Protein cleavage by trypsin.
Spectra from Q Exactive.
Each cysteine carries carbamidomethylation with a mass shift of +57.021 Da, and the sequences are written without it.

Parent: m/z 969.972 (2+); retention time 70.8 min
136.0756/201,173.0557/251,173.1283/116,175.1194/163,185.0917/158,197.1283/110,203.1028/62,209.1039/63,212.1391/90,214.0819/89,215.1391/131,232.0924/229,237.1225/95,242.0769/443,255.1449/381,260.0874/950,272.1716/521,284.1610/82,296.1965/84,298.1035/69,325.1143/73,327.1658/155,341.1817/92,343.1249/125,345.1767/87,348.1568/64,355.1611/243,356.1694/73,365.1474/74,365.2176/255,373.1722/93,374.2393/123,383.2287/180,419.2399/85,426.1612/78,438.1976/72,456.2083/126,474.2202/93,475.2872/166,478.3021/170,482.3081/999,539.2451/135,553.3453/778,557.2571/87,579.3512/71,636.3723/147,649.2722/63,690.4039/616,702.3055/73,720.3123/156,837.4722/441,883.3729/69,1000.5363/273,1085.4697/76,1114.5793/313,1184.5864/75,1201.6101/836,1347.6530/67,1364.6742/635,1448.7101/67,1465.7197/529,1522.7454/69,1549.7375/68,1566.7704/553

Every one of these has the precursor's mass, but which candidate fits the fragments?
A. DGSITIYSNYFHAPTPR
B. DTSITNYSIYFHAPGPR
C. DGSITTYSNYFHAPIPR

Best fit: C

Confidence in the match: secure, 99%
Fragment ions:
* 175.1194 = y1
* 272.1716 = y2
* 482.3081 = y4
* 553.3453 = y5
* 690.4039 = y6
* 837.4722 = y7
* 1000.5363 = y8
* 1114.5793 = y9
* 1201.6101 = y10
* 1364.6742 = y11
* 1465.7197 = y12
* 1566.7704 = y13
* 173.0557 = b2
* 260.0874 = b3
* 373.1722 = b4
* 474.2202 = b5
* 255.1449 = y2-NH3
* 1184.5864 = y10-NH3
* 1347.6530 = y11-NH3
* 1549.7375 = y13-NH3
* 242.0769 = b3-H2O
* 355.1611 = b4-H2O
* 456.2083 = b5-H2O
* 557.2571 = b6-H2O
* 232.0924 = a3
* 345.1767 = a4
* 185.0917 = int(TT-H2O)
* 197.1283 = int(IT-H2O)
* 203.1028 = int(TT)
* 209.1039 = int(HA)
* 215.1391 = int(IT)
* 356.1694 = int(FHA)
* 365.1474 = int(YSN)
* 419.2399 = int(HAPI)
* 136.0756 = imm Y